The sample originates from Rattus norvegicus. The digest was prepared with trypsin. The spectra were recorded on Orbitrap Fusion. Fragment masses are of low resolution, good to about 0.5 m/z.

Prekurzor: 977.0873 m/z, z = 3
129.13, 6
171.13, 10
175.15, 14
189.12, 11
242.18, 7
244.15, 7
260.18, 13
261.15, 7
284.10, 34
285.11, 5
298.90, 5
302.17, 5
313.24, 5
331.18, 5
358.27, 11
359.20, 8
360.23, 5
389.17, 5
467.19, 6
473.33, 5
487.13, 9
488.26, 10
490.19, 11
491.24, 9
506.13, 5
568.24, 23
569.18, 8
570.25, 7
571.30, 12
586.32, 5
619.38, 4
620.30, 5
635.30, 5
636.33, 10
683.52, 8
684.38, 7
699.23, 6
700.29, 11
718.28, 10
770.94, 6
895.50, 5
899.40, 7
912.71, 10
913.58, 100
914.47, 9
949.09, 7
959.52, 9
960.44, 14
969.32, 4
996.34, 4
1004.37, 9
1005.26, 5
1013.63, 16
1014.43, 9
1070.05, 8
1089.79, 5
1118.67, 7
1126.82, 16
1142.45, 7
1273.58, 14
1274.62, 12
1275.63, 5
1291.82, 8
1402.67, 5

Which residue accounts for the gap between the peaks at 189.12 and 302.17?
Gap of 113.05 observed, consistent with residue mass 113.08 for leucine or isoleucine (L/I).

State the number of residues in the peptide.
It contains 27 residues.

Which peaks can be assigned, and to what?
- 171.13: b2-H2O+
- 175.15: y1+
- 189.12: b2+
- 284.10: b3-H2O+
- 302.17: b3+
- 467.19: y3+
- 568.24: y4+
- 569.18: y4+ isotope
- 899.40: y7+
- 949.09: y16++
- 996.34: y8-NH3+
- 1004.37: y17-NH3++ or y17-H2O++
- 1126.82: y20++
- 1142.45: y9+
- 1273.58: y10+
- 1274.62: y10+ isotope
- 1402.67: y11+

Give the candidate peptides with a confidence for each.
STLAGTFGGLQGDNAHEMENSEDTYER (almost certain, 99%)

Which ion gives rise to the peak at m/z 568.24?
The peak at m/z 568.24 belongs to y4+, i.e. the last 4 residues (TYER), charge 1+.